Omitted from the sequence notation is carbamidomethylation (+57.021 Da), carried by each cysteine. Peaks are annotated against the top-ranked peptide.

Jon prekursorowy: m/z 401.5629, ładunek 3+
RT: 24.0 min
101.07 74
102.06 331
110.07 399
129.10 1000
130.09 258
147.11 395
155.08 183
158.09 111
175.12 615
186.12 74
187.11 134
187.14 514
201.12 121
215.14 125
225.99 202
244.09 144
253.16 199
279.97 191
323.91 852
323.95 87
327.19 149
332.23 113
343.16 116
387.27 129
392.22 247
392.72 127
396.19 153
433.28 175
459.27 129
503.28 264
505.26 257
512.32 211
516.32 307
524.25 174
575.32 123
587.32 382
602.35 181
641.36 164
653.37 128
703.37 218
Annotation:
mz,ion
147.11,y1 +K
332.23,y3 +GK
433.28,y4 +T
512.32,b4
641.36,b5 +E
129.10,y1-18
130.09,y1-17
253.16,b2-17
102.06,Imm-E
Suggested sequence: LRLEEETGKK - 0.99
Modified residues: none; Theoretical neutral mass: 1201.6667 Da; Cleavages seen: 5 of 9; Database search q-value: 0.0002; From protein: Solute carrier family 22 member 2 (SLC22A2, O15244); Location: 321-330; Taxon: Homo sapiens; Residues the ladder does not order: L1-E4, G8-K9

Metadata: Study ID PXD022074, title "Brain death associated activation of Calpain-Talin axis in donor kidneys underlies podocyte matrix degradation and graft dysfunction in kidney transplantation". The sample was prepared from Homo sapiens. Recorded for this sample: run type: fraction series; material: kidney cortex biopsy, pooled; fraction: gel slice 05. Protease: trypsin. Note that the instrument was Q Exactive HF.